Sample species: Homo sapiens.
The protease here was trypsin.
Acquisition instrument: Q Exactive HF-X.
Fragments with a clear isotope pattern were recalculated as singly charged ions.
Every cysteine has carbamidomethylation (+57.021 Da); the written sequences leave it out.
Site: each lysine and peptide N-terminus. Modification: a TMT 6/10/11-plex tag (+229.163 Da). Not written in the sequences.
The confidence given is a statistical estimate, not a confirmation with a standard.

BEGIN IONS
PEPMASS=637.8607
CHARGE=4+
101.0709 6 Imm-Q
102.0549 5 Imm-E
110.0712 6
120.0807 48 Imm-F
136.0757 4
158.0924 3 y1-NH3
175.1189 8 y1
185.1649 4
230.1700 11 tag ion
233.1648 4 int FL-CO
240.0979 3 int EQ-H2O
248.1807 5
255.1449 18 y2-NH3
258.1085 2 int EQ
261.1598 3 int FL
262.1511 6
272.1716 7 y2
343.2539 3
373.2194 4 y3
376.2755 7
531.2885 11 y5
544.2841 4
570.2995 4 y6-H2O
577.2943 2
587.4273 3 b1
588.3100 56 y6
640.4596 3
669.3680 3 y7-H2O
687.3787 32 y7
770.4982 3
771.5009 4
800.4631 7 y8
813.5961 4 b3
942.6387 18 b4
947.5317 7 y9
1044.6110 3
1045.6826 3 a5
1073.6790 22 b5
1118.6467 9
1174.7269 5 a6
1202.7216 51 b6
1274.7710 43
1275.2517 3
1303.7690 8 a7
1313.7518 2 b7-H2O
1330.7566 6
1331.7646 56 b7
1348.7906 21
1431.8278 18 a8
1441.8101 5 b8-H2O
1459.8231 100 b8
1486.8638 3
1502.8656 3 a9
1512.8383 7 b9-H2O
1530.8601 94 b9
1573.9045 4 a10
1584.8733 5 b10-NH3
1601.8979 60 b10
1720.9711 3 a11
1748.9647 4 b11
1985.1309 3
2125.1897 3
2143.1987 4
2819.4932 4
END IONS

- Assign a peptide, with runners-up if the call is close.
  KLLEMEEQAAFLVGSATPR 0.99

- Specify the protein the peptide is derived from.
  Amine oxidase [copper-containing] 3 (AOC3, Q16853), residues 567 to 585.

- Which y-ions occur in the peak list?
  y1, y2, y3, y5, y6, y7, y8 and y9.